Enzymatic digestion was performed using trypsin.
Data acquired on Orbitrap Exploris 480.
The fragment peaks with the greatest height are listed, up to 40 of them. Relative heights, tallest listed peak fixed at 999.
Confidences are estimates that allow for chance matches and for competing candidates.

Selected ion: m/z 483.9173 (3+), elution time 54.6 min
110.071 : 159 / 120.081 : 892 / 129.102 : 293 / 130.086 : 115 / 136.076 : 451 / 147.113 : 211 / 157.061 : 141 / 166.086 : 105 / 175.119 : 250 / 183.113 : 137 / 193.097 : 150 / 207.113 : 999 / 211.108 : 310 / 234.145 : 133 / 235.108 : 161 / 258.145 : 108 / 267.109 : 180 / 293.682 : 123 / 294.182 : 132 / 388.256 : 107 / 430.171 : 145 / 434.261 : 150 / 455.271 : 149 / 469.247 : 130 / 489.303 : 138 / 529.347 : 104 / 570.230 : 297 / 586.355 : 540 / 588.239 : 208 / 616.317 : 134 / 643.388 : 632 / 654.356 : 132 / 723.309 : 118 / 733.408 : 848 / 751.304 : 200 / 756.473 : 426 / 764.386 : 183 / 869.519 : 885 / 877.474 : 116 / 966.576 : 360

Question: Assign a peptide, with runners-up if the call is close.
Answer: EHYSAYLPTLQK
Conf.: 0.99

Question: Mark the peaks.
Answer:
  586.355 y5
  136.076 immonium Y
  570.230 b5-18
  129.102 y1-18
  147.113 y1
  588.239 b5
  751.304 b6
  267.109 b2
  110.071 immonium H
  430.171 b3
  489.303 y4
  293.682 y5^2+
  723.309 a6
  130.086 y1-17
  258.145 y2-17
  388.256 y3

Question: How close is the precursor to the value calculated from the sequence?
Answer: A theoretical m/z of 483.9173 puts the error at +0.1 ppm.

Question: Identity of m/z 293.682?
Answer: That's y5^2+ at m/z 293.682, in other words the last 5 residues (PTLQK), charge 2+.

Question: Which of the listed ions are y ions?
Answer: y1, y3, y4 and y5.